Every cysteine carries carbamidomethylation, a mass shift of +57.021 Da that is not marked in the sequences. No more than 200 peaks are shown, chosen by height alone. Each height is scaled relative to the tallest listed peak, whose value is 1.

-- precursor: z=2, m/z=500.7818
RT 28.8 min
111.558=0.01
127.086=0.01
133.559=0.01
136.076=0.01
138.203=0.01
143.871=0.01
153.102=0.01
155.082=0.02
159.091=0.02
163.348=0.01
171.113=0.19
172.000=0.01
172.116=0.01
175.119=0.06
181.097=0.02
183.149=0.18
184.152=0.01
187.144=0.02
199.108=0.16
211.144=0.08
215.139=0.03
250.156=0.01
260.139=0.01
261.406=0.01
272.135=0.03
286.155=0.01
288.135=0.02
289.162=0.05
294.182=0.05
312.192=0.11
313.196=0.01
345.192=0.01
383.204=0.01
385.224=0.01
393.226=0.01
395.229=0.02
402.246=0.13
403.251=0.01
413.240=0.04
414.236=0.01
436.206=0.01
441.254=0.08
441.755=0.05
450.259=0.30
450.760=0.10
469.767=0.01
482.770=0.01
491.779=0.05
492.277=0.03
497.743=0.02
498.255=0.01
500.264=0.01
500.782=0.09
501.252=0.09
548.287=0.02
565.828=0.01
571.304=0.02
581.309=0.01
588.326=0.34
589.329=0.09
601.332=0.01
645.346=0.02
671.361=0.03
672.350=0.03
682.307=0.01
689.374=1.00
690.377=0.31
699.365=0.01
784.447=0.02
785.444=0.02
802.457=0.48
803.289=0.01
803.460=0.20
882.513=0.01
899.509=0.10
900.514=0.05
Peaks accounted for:
* 159.091 = immonium W
* 171.113 = a2
* 172.116 = a2 13C
* 175.119 = y1
* 181.097 = b2-H2O
* 183.149 = int. PI-CO
* 184.152 = int. PI-CO 13C
* 187.144 = int. IT-CO
* 199.108 = b2
* 211.144 = int. PI
* 215.139 = int. IT
* 260.139 = int. TW-CO
* 272.135 = y2-NH3
* 286.155 = y4-NH3²⁺
* 288.135 = int. TW
* 289.162 = y2
* 294.182 = b3-H2O
* 312.192 = b3
* 313.196 = b3 13C
* 345.192 = y5²⁺
* 385.224 = y3-NH3
* 395.229 = b4-H2O
* 402.246 = y3
* 403.251 = y3 13C
* 413.240 = b4
* 441.254 = y7-H2O²⁺
* 441.755 = y7-H2O²⁺ 13C
* 450.259 = y7²⁺
* 450.760 = y7²⁺ 13C
* 491.779 = p-H2O²⁺
* 492.277 = p-H2O²⁺ 13C
* 500.782 = p²⁺
* 571.304 = y4-NH3
* 581.309 = b5-H2O
* 588.326 = y4
* 589.329 = y4 13C
* 671.361 = y5-H2O
* 672.350 = y5-NH3
* 689.374 = y5
* 690.377 = y5 13C
* 784.447 = y6-H2O
* 785.444 = y6-H2O 13C
* 802.457 = y6
* 803.460 = y6 13C
* 899.509 = y7
* 900.514 = y7 13C
Candidate: TPITWINR
Match probability: 0.99
PTMs: none; Molecular formula: C46H73N13O12; Precursor mass error: -1.1 ppm; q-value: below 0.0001; Protein match: Magnesium-chelatase 38 kDa subunit (bchI1, A0A0D8FSZ9); Location: 119-126; Organism: Ferrimicrobium acidiphilum; Precursor neutral mass: 999.549 Da; Stretches of unproven order: none

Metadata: Sampled organism(s): Ferrimicrobium acidiphilum DSM 19497. Sample conditions: strain: DSM 19497; material: cells. The peptides result from digestion with trypsin. The instrument in this experiment was Orbitrap Fusion; ions were fragmented by HCD.